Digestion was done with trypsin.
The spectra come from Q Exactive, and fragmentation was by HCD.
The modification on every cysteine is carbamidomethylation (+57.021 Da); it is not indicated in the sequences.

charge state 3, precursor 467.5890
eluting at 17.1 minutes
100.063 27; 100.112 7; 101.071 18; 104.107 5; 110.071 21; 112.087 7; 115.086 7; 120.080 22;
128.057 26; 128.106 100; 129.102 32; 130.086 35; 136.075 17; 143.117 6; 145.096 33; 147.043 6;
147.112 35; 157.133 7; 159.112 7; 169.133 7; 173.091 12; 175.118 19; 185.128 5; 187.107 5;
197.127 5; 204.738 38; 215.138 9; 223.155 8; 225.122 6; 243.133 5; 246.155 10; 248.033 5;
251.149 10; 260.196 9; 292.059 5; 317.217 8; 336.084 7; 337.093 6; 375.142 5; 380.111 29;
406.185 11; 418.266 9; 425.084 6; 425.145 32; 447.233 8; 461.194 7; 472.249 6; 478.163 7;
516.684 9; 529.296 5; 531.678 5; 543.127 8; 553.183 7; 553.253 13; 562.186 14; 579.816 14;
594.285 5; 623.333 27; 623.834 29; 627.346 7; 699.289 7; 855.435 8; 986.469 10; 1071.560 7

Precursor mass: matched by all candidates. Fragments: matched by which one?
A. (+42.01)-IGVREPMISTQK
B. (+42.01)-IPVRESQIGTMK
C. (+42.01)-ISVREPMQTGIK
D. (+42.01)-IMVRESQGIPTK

Choice C ((+42.01)-ISVREPMQTGIK).

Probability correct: 85%
Annotated peaks:
- 101.071: immonium Q
- 112.087: immonium R-NH3
- 128.106: a(1)
- 129.102: y(1)-H2O
- 130.086: y(1)-NH3
- 147.112: y(1)
- 159.112: y(3)++
- 215.138: a(2)
- 225.122: b(2)-H2O
- 243.133: b(2)
- 260.196: y(2)
- 317.217: y(3)
- 418.266: y(4)
- 472.249: int. SVRE
- 529.296: y(5)-NH3
- 579.816: y(10)++
- 623.333: y(11)++
- 623.834: y(11)++ 13C
- 627.346: b(5)
- 855.435: b(7)